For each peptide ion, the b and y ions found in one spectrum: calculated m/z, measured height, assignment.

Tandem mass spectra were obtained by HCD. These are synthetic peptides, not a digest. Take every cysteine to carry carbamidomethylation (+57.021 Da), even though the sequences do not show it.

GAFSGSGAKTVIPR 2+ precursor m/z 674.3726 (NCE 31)
129.066	7	b2
175.119	21	y1
272.172	52	y2
276.134	28	b3
363.166	12	b4
385.256	21	y3
420.188	4	b5
421.266	5	y8²⁺
464.782	24	y9²⁺
484.324	12	y4
493.293	33	y10²⁺
507.220	5	b6
536.809	80	y11²⁺
564.241	2	b7
585.372	42	y5
610.343	100	y12²⁺
635.278	5	b8
645.862	15	y13²⁺
713.467	34	y6
763.373	3	b9
784.504	17	y7
841.525	47	y8
864.421	7	b10
928.557	30	y9
963.489	7	b11
985.579	64	y10
1072.611	65	y11
1076.573	11	b12
1219.679	8	y12

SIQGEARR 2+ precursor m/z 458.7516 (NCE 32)
175.119	100	y1
201.123	31	b2
294.664	8	y5²⁺
329.182	10	b3
358.694	73	y6²⁺
402.257	23	y3
415.236	18	y7²⁺
588.321	50	y5
716.380	44	y6
742.384	20	b7

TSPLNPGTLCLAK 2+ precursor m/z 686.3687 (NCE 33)
147.113	6	y1
189.087	7	b2
218.150	5	y2
286.140	3	b3
331.234	3	y3
399.224	5	b4
430.239	9	y8²⁺
487.260	6	y9²⁺
491.265	10	y4
513.267	3	b5
592.329	30	y11²⁺
604.349	5	y5
635.845	1	y12²⁺
705.396	3	y6
762.418	10	y7
859.471	100	y8
973.514	35	y9
1086.598	8	y10
1183.650	7	y11

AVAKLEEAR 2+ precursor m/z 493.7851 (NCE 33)
171.113	23	b2
175.119	2	y1
242.150	2	b3
246.156	11	y2
373.214	13	y6²⁺
375.199	4	y3
408.732	100	y7²⁺
458.267	10	y8²⁺
483.329	2	b5
504.241	13	y4
617.325	27	y5
745.420	9	y6
816.457	51	y7

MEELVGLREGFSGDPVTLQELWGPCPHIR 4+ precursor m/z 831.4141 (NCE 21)
261.090	45	b2
390.133	27	b3
503.217	27	b4
601.651	18	y15³⁺
602.285	27	b5
779.398	9	y6
836.420	27	y7
851.089	9	y22³⁺
901.972	18	y15²⁺
907.790	100	y24³⁺
940.813	55	y25³⁺
978.508	27	y26³⁺
987.996	9	y17²⁺
1021.522	82	y27³⁺
1022.499	45	y8
1031.512	18	y18²⁺

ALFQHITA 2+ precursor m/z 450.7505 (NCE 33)
185.128	100	b2
191.103	64	y2
221.126	3	y4²⁺
304.187	6	y3
332.197	4	b3
358.690	12	y6²⁺
415.232	6	y7²⁺
441.246	100	y4
460.255	6	b4
569.304	42	y5
597.314	33	b5
710.398	15	b6
716.373	72	y6
829.457	7	y7

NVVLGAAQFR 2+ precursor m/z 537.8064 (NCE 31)
175.119	6	y1
214.119	99	b2
313.187	60	b3
322.187	3	y2
381.716	2	y7²⁺
426.271	2	b4
450.246	4	y3
521.283	10	y4
592.320	11	y5
649.342	100	y6
762.426	87	y7
861.494	80	y8

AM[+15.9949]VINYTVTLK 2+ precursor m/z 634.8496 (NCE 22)
147.113	8	y1
219.080	100	b2
260.197	5	y2
318.148	75	b3
361.245	20	y3
431.232	28	b4
460.313	8	y4
525.813	3	y9²⁺
545.275	7	b5
561.361	16	y5
599.331	18	y10²⁺
708.339	5	b6
724.424	18	y6
809.386	2	b7
838.467	69	y7
908.455	3	b8
951.551	71	y8
1050.619	84	y9

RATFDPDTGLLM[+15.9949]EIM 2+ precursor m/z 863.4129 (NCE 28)
150.058	20	y1
263.142	27	y2
329.193	7	b3
476.262	14	b4
537.764	36	b10²⁺
539.220	16	y4
591.289	91	b5
594.306	59	b11²⁺
667.824	84	b12²⁺
732.345	68	b13²⁺
788.887	14	b14²⁺
803.368	23	b7
904.416	21	b8
961.437	27	b9
1074.521	86	b10
1135.537	12	y10
1187.605	100	b11
1334.641	21	b12
1463.683	30	b13

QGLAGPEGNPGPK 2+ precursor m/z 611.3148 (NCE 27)
186.087	14	b2
244.166	4	y2
299.171	48	b3
301.187	1	y3
370.208	16	b4
398.203	21	y8²⁺
398.240	9	y4
426.714	24	y9²⁺
427.230	7	b5
462.233	13	y10²⁺
512.283	3	y5
518.775	7	y11²⁺
547.285	2	y12²⁺
569.304	17	y6
698.347	5	y7
795.400	63	y8
824.390	2	b9
852.421	100	y9
923.458	68	y10
1036.542	10	y11
1093.564	5	y12

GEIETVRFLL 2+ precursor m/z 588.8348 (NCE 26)
132.102	19	y1
187.071	30	b2
245.186	17	y2
300.155	18	b3
393.211	13	b7²⁺
466.745	14	b8²⁺
495.803	19	y8²⁺
548.355	23	y4
647.424	22	y5
748.472	90	y6
785.415	14	b7
877.514	100	y7
932.484	44	b8
990.598	36	y8
1045.568	28	b9

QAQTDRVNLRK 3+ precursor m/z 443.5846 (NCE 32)
147.113	8	y1
200.103	11	b2
303.214	3	y2
328.162	2	b3
393.259	28	y6²⁺
416.298	4	y3
450.772	22	y7²⁺
501.296	100	y8²⁺
530.341	12	y4
565.325	52	y9²⁺
591.821	6	b10²⁺
600.844	32	y10²⁺
629.409	9	y5

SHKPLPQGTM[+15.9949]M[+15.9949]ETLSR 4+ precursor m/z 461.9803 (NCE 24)
175.119	6	y1
225.098	18	b2
238.645	3	y4²⁺
262.151	22	y2
282.169	4	b5²⁺
316.175	4	b9³⁺
330.695	4	b6²⁺
353.193	5	b3
365.187	22	b10³⁺
375.235	62	y3
376.684	5	y6²⁺
394.724	6	b7²⁺
414.199	14	b11³⁺
423.235	3	b8²⁺
450.202	2	y7²⁺
457.213	16	b12³⁺
473.759	33	b9²⁺
476.283	100	y4
490.895	13	b13³⁺
547.277	76	b10²⁺
563.330	17	b5
605.325	25	y5
620.794	21	b11²⁺
685.316	6	b12²⁺
735.839	3	b13²⁺
752.361	6	y6
788.441	2	b7

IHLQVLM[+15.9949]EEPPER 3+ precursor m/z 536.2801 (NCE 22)
175.119	1	y1
249.637	25	y4²⁺
251.150	3	b2
296.184	1	b5²⁺
352.726	8	b6²⁺
364.234	2	b3
378.680	1	y6²⁺
401.214	5	y3
426.244	23	b7²⁺
452.197	14	y7²⁺
490.765	22	b8²⁺
492.293	7	b4
498.267	100	y4
508.740	7	y8²⁺
555.287	26	b9²⁺
558.274	1	y9²⁺
591.361	26	b5
627.310	9	y5
678.845	1	y11²⁺
704.445	20	b6
756.352	19	y6
851.481	9	b7
903.388	9	y7
980.523	7	b8
1109.566	5	b9